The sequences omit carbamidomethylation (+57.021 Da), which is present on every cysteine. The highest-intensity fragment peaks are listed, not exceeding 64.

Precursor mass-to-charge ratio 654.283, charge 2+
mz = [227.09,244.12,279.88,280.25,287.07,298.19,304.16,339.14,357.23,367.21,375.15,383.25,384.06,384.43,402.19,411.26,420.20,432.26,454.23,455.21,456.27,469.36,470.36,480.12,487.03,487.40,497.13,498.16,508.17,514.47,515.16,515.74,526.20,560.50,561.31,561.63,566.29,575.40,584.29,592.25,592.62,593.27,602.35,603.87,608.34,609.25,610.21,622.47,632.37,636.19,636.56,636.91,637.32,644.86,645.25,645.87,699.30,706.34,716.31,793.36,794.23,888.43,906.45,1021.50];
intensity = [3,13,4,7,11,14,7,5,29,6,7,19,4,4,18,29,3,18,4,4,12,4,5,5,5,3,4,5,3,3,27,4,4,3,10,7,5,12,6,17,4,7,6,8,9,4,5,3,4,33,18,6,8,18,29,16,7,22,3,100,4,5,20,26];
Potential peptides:
1. TGQDLSNCGAER (0.99)
Mods: only the fixed ones
Molecular formula: C49H82N18O22S
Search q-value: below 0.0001
Taxon: Prymnesium parvum
Fragment ions: {"y7": 793.36, "precursor-H2O 2+": 645.25, "y3-H2O": 357.23, "b5": 515.16, "y9": 1021.50, "y6": 706.34, "y8": 906.45, "y4": 432.26, "b4": 402.19, "y5": 592.25, "y10 2+": 575.40, "b3": 287.07, "y11 2+": 603.87, "b7-NH3": 699.30, "y3": 375.15, "y2": 304.16, "b6-H2O": 584.29, "b6": 602.35, "b5-NH3": 498.16, "y8-H2O": 888.43, "y7 isotope": 794.23, "b7": 716.31}

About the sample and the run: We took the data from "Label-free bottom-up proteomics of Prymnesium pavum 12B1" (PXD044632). Biological source: Prymnesium parvum. Conditions of this sample: strain: 12B1; material: lyophilized cell pellet; extract: tryptic peptides (urea/SDS lysate). Digested with trypsin. Instrument: Orbitrap Fusion, CID. MS2 resolution: low (0.5 m/z tolerance).